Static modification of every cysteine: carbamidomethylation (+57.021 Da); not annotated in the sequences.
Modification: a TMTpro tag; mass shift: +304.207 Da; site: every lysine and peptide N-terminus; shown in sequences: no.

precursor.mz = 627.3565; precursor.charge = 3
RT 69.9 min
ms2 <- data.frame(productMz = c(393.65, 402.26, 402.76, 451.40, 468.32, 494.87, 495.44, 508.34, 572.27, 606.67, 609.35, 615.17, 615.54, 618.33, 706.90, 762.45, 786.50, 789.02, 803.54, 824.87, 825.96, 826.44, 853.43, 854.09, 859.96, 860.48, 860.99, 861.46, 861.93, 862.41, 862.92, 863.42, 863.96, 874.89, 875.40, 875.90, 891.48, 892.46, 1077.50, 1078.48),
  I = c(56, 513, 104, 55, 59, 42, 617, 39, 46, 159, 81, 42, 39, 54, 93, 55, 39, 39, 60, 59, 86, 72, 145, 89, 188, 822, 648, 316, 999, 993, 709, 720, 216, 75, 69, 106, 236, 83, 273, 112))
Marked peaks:
ion	m/z
y4(2+)	402.26
b1	468.32
y6(2+)	495.44
b2	615.17
y9(2+)	706.90
b3	762.45
y4-NH3	786.50
y4	803.54
b9(2+)	853.43
b4	891.48
b4 13C	892.46
b6	1077.50
b6 13C	1078.48
Possible sequences:
* YFFEGEPVKR - 99%
Calculated monoisotopic mass: 1879.0489 Da; Precursor error: -0.7 ppm; Protein match: Leucine--tRNA ligase (leuS, A0A291Q861); Organism: Streptomyces formicae; Observed mass: 1879.048 Da

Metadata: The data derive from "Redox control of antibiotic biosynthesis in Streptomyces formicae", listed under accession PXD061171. The sample was sourced from Streptomyces formicae. The sample: material: whole-cell biomass; medium: SFM agar; time: 5 days growth. The proteins were cleaved with trypsin. Acquisition details: instrument Orbitrap Eclipse, fragmentation CID. Fragment tolerance: 0.5 m/z.